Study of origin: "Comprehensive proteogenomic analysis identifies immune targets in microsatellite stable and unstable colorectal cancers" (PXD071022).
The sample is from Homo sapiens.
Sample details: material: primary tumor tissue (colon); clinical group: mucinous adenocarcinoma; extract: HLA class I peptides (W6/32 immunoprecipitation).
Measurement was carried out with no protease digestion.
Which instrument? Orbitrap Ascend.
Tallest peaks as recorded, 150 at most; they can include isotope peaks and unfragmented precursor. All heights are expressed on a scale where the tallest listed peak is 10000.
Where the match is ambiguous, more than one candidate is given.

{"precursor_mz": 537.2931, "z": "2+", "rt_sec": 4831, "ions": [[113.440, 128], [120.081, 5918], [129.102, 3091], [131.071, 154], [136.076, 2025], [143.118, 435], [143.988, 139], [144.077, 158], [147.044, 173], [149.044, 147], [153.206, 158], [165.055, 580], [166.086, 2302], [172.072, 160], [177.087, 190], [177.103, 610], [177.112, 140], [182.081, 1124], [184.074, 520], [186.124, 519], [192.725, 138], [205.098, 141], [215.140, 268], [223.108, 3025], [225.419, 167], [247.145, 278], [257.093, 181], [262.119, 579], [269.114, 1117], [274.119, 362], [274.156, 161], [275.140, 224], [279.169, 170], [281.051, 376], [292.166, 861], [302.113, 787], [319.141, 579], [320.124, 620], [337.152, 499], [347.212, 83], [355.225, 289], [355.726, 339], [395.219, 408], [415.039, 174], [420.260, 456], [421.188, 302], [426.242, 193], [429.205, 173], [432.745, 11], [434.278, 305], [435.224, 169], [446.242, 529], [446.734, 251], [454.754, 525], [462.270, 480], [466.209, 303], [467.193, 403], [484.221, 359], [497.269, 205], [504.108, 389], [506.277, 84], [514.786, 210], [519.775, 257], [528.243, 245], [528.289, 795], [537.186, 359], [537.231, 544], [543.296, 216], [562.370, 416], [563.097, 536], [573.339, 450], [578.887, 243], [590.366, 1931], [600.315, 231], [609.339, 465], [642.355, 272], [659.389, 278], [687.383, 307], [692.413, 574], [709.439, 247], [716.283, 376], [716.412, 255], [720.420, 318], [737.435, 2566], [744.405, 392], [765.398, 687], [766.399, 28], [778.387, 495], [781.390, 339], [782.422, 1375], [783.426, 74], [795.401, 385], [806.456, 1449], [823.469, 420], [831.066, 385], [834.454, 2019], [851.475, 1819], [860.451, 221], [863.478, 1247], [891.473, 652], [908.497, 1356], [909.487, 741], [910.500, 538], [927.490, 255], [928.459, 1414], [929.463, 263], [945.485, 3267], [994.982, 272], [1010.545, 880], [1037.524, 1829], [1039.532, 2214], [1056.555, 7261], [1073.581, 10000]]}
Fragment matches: 120.081 = F immonium | 136.076 = Y immonium | 144.077 = internal NG-CO | 166.086 = y1 | 172.072 = internal NG | 186.124 = internal KG | 205.098 = y2-H2O | 223.108 = y2 | 262.119 = internal FN | 274.156 = b2-H2O | 275.140 = b2-NH3 | 292.166 = b2 | 319.141 = y3-H2O | 320.124 = y3-NH3 | 337.152 = y3 | 420.260 = b3 | 426.242 = b7++ | 446.242 = b8-NH3++ | 454.754 = b8++ | 462.270 = internal YKGI | 466.209 = y4-H2O | 467.193 = y4-NH3 | 484.221 = y4 | 528.289 = parent-H2O++ | 562.370 = a5 | 573.339 = b5-NH3 | 590.366 = b5 | 709.439 = a6 | 737.435 = b6 | 765.398 = y7-NH3 | 766.399 = y7-NH3 isotope | 782.422 = y7 | 783.426 = y7 isotope | 834.454 = b7-NH3 | 851.475 = b7 | 891.473 = b8-NH3 | 908.497 = b8 | 928.459 = y8-NH3 | 929.463 = y8-NH3 isotope | 945.485 = y8 | 1073.581 = parent
Possible identities:
  KYKGIFNGF (prob. 99%)
Monoisotopic mass: 1072.5706 Da
Precursor error: +1.0 ppm
Matched intensity: 56%
Protein: Solute carrier family 25 member 3 (SLC25A3, Q00325)
Protein positions: 99-107
Species: Homo sapiens
Order not fixed by the main ion series: G4-I5